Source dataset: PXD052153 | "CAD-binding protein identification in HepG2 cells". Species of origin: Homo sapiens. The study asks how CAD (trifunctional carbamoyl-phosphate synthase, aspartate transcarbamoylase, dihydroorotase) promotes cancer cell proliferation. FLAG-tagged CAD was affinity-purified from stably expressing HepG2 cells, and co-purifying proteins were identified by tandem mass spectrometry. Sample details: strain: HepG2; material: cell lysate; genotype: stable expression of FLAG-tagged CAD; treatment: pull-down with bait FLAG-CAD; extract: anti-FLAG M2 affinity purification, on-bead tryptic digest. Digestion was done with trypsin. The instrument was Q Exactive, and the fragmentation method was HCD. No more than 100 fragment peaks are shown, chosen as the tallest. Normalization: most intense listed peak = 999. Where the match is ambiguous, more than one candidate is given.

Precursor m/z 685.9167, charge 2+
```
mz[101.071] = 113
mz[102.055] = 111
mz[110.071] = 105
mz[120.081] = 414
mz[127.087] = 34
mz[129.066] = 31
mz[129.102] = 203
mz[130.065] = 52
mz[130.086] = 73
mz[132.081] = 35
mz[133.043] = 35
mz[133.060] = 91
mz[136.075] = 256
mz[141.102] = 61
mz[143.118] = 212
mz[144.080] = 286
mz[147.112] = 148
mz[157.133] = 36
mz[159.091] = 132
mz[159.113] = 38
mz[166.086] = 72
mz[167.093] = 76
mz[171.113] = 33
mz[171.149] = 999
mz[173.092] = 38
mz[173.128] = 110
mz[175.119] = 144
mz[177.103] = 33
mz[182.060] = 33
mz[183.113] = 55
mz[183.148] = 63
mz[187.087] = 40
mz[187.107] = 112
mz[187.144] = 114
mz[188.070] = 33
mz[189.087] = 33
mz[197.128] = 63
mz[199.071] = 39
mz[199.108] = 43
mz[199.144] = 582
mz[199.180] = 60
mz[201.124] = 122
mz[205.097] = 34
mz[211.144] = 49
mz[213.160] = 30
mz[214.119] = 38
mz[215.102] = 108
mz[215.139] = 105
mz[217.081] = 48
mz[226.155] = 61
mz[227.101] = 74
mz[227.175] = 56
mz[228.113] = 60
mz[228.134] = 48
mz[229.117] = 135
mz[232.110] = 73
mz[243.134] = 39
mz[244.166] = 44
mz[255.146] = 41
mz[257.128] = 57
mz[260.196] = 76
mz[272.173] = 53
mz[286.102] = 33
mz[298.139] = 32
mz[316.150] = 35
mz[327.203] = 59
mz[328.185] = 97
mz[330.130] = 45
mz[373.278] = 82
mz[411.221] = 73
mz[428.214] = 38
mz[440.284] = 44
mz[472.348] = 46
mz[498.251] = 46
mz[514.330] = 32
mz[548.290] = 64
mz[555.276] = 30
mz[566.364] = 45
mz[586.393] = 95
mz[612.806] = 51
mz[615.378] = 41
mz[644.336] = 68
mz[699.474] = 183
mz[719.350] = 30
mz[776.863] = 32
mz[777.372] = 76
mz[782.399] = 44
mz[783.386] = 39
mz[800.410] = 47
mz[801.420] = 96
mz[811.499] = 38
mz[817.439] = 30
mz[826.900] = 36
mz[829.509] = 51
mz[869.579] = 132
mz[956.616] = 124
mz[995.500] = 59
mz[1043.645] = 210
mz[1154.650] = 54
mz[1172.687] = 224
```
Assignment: VVESSGILNVLIK - 99%
Formula: C62H111N15O19
Theoretical neutral mass: 1369.8181 Da
Mass error: +0.6 ppm
Share of listed intensity explained: 39%
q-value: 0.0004
Source protein: E3 ubiquitin-protein ligase HUWE1 (HUWE1, Q7Z6Z7)
Location: 1547-1559
Neutral mass: 1369.819 Da
Specificity: one end was not made by the enzyme
Residues the ladder does not order: G6-I7
Labelled peaks: 147.112 (y1+ +K), 260.196 (y2+ +I), 373.278 (y3+ +L), 472.348 (y4+ +V), 586.393 (y5+ +N), 699.474 (y6+ +L), 869.579 (y8+ +GI), 956.616 (y9+ +S), 1043.645 (y10+ +S), 1172.687 (y11+ +E), 199.144 (b2+ +VV), 328.185 (b3+ +E), 129.102 (y1-H2O+), 130.086 (y1-NH3+), 171.149 (a2+), 298.139 (internal-VES-H2O), 316.150 (internal-VES), 327.203 (internal-LNV), 440.284 (internal-ILNV), 102.055 (Imm-E)